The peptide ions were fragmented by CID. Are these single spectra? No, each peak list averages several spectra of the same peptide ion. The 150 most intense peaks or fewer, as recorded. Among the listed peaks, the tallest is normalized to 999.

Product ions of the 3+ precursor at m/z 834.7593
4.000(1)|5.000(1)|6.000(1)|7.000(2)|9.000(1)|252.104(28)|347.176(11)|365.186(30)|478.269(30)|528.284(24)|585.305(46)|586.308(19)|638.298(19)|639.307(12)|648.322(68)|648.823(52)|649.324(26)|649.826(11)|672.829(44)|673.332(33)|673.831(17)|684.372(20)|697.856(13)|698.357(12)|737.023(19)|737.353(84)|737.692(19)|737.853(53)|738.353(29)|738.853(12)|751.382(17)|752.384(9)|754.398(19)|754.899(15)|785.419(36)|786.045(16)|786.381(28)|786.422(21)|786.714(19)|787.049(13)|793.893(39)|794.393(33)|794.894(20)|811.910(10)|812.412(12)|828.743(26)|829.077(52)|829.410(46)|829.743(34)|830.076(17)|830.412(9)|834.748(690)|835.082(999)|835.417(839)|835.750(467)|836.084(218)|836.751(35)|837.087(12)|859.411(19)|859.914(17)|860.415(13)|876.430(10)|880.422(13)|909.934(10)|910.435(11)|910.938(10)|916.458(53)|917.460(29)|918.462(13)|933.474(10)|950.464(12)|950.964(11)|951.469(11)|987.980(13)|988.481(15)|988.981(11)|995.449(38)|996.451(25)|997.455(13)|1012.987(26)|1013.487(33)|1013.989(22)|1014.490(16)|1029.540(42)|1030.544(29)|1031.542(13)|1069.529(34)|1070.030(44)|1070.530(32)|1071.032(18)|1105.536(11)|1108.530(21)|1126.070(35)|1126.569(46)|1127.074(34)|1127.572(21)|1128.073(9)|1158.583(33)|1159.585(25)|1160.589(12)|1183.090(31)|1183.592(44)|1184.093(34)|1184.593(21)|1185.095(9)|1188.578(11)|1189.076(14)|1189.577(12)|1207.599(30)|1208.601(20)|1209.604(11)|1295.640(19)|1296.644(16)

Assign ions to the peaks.
m/z 528.284: y4
m/z 585.305: y5 +G
m/z 684.372: y6 +V
m/z 785.419: y7 +T
m/z 916.458: y8 +M
m/z 1029.540: y9 +I
m/z 1158.583: y10 +E
m/z 1295.640: y11 +H
m/z 648.322: y11++
m/z 697.856: y12++ +V
m/z 754.398: y13++ +L
m/z 811.910: y14++ +D
m/z 876.430: y15++ +E
m/z 1012.987: y17++ +C[Carbamidomethyl]I
m/z 1069.529: y18++ +I
m/z 1126.070: y19++ +I
m/z 1183.090: y20++ +N
m/z 252.104: b2 +HN
m/z 365.186: b3 +I
m/z 478.269: b4 +I
m/z 638.298: b5 +C[Carbamidomethyl]
m/z 751.382: b6 +I
m/z 880.422: b7 +E
m/z 995.449: b8 +D
m/z 1108.530: b9 +L
m/z 1207.599: b10 +V
m/z 672.829: b11++ +H
m/z 737.353: b12++ +E
m/z 793.893: b13++ +I
m/z 859.411: b14++ +M
m/z 909.934: b15++ +T
m/z 987.980: b17++ +VG
m/z 347.176: b3-H2O
m/z 950.464: b16-H2O++
m/z 828.743: precursor-H2O+++
m/z 829.077: precursor-NH3+++
m/z 834.748: precursor+++
m/z 586.308: y5 iso1
m/z 639.307: b5 iso1
m/z 648.823: y11++ iso1
m/z 649.324: y11++ iso2
m/z 649.826: y11++ iso3
m/z 673.332: b11++ iso1
m/z 673.831: b11++ iso2
m/z 698.357: y12++ iso1
m/z 737.853: b12++ iso1
m/z 738.353: b12++ iso2
m/z 738.853: b12++ iso3
m/z 752.384: b6 iso1
m/z 754.899: y13++ iso1
m/z 786.422: y7 iso1
m/z 794.393: b13++ iso1
m/z 794.894: b13++ iso2
m/z 812.412: y14++ iso1
m/z 829.410: precursor-NH3+++ iso1
m/z 829.743: precursor-NH3+++ iso2
m/z 830.076: precursor-NH3+++ iso3
m/z 835.082: precursor+++ iso1
m/z 835.417: precursor+++ iso2
m/z 835.750: precursor+++ iso3
m/z 859.914: b14++ iso1
m/z 860.415: b14++ iso2
m/z 910.435: b15++ iso1
m/z 910.938: b15++ iso2
m/z 917.460: y8 iso1
m/z 918.462: y8 iso2
m/z 950.964: b16-H2O++ iso1
m/z 951.469: b16-H2O++ iso2
m/z 988.481: b17++ iso1
m/z 988.981: b17++ iso2
m/z 996.451: b8 iso1
m/z 997.455: b8 iso2
m/z 1013.487: y17++ iso1
m/z 1013.989: y17++ iso2
m/z 1014.490: y17++ iso3
m/z 1030.544: y9 iso1
m/z 1031.542: y9 iso2
m/z 1070.030: y18++ iso1
m/z 1070.530: y18++ iso2
m/z 1071.032: y18++ iso3
m/z 1126.569: y19++ iso1
m/z 1127.074: y19++ iso2
m/z 1127.572: y19++ iso3
m/z 1159.585: y10 iso1
m/z 1160.589: y10 iso2
m/z 1183.592: y20++ iso1
m/z 1184.093: y20++ iso2
m/z 1184.593: y20++ iso3
m/z 1208.601: b10 iso1
m/z 1209.604: b10 iso2
m/z 1296.644: y11 iso1

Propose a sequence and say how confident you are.
HNIIC[Carbamidomethyl]IEDLVHEIMTVGPHFK
ID confidence: 0.99
Lower-ranked matches: -

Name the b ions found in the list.
b2, b3, b4, b5, b6, b7, b8, b9, b10, b11, b12, b13, b14, b15 and b17.

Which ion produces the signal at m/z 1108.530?
m/z 1108.530, ion b9, the first 9 residues (HNIICIEDL), charge 1+.